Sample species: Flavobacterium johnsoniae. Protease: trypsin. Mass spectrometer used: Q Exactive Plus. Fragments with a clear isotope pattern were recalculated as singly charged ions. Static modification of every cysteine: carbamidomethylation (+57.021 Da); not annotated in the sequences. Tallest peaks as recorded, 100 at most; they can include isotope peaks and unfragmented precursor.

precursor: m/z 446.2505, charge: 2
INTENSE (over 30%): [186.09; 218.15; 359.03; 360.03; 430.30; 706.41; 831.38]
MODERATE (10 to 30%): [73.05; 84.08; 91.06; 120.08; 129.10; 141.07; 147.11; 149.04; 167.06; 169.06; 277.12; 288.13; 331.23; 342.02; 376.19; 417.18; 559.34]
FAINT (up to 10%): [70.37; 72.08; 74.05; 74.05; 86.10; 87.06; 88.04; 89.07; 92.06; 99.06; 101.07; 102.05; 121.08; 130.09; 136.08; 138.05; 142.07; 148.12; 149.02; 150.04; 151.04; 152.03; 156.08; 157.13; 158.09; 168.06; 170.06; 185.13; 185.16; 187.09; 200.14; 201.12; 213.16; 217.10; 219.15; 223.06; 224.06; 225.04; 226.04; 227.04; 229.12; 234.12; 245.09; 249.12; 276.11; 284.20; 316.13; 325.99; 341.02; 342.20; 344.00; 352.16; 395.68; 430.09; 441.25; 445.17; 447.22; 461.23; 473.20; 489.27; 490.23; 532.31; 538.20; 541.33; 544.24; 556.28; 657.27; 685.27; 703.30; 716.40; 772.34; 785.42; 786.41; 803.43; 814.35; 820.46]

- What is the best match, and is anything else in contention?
  1. ANFEVLAK (confidence 99%)

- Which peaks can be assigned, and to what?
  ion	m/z
y4	430.30
b2	186.09
y6	706.41
y2	218.15
b2-NH3	169.06
y1	147.11
y3	331.23
y5	559.34
immonium F	120.08
y1-H2O	129.10
int FEV	376.19
immonium K-NH3	84.08
y1-NH3	130.09
y7-NH3	803.43
immonium L/I	86.10
a2	158.09
y7	820.46
y5-H2O	541.33
y2-H2O	200.14
int FEVL	489.27
immonium E	102.05
b3-NH3	316.13
immonium V	72.08
b2 M+1	187.09
y2 M+1	219.15
immonium N	87.06
int EVL	342.20
y2-NH3	201.12
int VLA	284.20
int NFEV	490.23
y1 M+1	148.12
b2-NH3 M+1	170.06
b5-NH3	544.24
immonium F M+1	121.08

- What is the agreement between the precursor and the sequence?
  Calculated m/z: 446.2504; error: +0.3 ppm.